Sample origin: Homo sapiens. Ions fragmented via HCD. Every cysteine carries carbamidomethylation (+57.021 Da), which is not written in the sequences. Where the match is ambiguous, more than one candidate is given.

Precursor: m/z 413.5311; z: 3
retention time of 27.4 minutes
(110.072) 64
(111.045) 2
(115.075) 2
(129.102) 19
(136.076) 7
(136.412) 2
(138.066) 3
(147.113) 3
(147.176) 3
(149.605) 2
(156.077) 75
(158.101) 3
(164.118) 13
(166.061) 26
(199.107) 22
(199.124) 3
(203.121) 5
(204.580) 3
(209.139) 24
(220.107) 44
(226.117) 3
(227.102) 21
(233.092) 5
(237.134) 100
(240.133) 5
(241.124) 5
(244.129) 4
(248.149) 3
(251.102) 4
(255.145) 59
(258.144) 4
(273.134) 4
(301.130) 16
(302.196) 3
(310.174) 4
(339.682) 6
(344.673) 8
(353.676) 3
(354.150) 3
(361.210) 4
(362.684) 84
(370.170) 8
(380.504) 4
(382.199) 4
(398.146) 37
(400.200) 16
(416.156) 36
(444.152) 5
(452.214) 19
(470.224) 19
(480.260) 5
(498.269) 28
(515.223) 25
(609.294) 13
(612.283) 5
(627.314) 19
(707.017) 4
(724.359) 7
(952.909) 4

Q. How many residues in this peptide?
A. Peptide length = 10 residues.

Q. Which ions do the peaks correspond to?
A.
156.077,y1
255.145,y2
370.170,y3
498.269,y4
627.314,y5
724.359,y6
362.684,y6++
237.134,b2
400.200,b3
515.223,b4
612.283,b5
138.066,y1-H2O
480.260,y4-H2O
241.124,y4-NH3++
609.294,y5-H2O
353.676,y6-H2O++
209.139,a2
199.107,int. PE-CO
227.102,int. PE
240.133,int. EK-H2O
244.129,int. KD
258.144,int. EK
273.134,int. HY-CO
301.130,int. HY
416.156,int. HYD
470.224,int. DPEK
110.072,imm. H
136.076,imm. Y

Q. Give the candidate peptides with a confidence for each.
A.
1. VHYDPEKDVH - 0.99

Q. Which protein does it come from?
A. Protein N-lysine methyltransferase METTL21A (METTL21A, Q8WXB1), residues 196 to 205.

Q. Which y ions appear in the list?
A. y1, y2, y3, y4, y5 and y6.